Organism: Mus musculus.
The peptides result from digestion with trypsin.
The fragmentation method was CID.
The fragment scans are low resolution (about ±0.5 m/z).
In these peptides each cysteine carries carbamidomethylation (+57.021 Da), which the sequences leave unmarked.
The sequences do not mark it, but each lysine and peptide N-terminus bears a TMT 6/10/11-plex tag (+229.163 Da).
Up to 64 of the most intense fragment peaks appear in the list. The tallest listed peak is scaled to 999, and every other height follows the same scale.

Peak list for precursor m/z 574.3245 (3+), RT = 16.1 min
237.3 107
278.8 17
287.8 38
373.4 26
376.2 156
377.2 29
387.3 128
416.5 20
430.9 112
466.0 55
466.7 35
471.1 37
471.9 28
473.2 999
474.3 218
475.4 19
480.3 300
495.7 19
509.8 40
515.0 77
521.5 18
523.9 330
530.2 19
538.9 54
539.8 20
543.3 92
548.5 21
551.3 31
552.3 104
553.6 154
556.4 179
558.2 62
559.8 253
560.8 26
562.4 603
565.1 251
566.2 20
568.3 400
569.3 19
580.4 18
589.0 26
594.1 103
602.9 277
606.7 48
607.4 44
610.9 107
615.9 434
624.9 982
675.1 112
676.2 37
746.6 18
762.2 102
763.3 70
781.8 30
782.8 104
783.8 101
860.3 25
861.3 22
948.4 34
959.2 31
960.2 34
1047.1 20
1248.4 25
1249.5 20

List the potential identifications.
- RGNSESVSTTPK (confidence 99%)

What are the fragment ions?
ion	m/z
y(1)	376.2
y(2)	473.2
y(2)^2	237.3
y(3)^2	287.8
y(4)	675.1
y(5)	762.2
y(7)	948.4
b(5)^2	387.3
b(6)	860.3
b(7)	959.2
b(7)^2	480.3
b(8)^2	523.9
b(10)	1248.4
b(10)^2	624.9
b(9)-H2O^2	565.1
b(10)-H2O^2	615.9
b(6)^2 or y(6)^2	430.9
parent-H2O^3	568.3
y(1) iso1	377.2
y(2) iso1	474.3
y(4) iso1	676.2
b(10) iso1	1249.5

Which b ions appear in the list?
b5, b6, b7, b8 and b10.

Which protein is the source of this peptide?
Nuclear valosin-containing protein-like (Nvl, Q9DBY8), residues 128 to 139.